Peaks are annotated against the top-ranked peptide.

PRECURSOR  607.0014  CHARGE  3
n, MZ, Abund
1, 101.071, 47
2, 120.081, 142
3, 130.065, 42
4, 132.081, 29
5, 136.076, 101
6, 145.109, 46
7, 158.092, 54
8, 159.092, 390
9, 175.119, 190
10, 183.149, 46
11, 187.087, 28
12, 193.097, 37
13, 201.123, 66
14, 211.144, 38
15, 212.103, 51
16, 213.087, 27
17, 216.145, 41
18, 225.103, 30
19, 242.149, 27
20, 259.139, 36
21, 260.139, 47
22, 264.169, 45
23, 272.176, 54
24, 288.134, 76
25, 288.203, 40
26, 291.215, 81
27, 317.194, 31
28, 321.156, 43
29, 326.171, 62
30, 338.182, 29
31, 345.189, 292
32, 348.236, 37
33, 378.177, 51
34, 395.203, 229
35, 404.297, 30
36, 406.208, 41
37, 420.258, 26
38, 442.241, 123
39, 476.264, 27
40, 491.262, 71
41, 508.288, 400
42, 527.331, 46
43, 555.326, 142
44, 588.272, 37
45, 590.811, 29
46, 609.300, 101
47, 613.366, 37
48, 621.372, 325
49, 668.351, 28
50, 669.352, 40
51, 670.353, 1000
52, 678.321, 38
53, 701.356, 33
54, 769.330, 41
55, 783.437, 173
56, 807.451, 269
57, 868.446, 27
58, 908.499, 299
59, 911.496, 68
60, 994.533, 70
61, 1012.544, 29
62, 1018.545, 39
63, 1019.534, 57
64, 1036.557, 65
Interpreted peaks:
* 175.119 = y1+ +R
* 338.182 = y2+ +Y
* 395.203 = y3+ +G
* 508.288 = y4+ +L
* 621.372 = y5+ +I
* 807.451 = y6+ +W
* 908.499 = y7+ +T
* 1036.557 = y8+ +Q
* 216.145 = b1+ +[iTRAQ4plex]-A
* 345.189 = b2+ +E
* 442.241 = b3+ +P
* 555.326 = b4+ +I
* 670.353 = b5+ +D
* 783.437 = b6+ +I
* 911.496 = b7+ +Q
* 1012.544 = b8+ +T
* 158.092 = y1-NH3+
* 321.156 = y2-NH3+
* 378.177 = y3-NH3+
* 491.262 = y4-NH3+
* 1018.545 = y8-H2O+
* 1019.534 = y8-NH3+
* 994.533 = b8-H2O+
* 317.194 = a2+
* 527.331 = a4+
* 183.149 = PI-CO internal
* 211.144 = PI internal
* 242.149 = IQ internal
* 260.139 = TW-CO internal
* 288.134 = TW internal
* 326.171 = PID internal
* 101.071 = immonium Q
* 136.076 = immonium Y
* 159.092 = immonium W
* 145.109 = cleaved tag
Best hit: [iTRAQ4plex]-AEPIDIQTWILGYR
Estimated confidence: 0.99
Close rivals: none in contention
Precursor error: +1.4 ppm
Backbone bonds with an ion: 13 of 13
From protein: Acyl-CoA:lysophosphatidylglycerol acyltransferase 1 (Lpgat1, Q91YX5)
Residues: 262-275
Taxon: Mus musculus
Order not fixed by the main ion series: none

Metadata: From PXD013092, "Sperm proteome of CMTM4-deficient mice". Material from Mus musculus was analysed. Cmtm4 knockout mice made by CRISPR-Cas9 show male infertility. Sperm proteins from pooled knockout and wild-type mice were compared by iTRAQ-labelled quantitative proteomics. Sample conditions: material: sperm; itraq mix: Cmtm4 knockout and wild type. Protein digestion was performed with trypsin. The instrument was Q Exactive.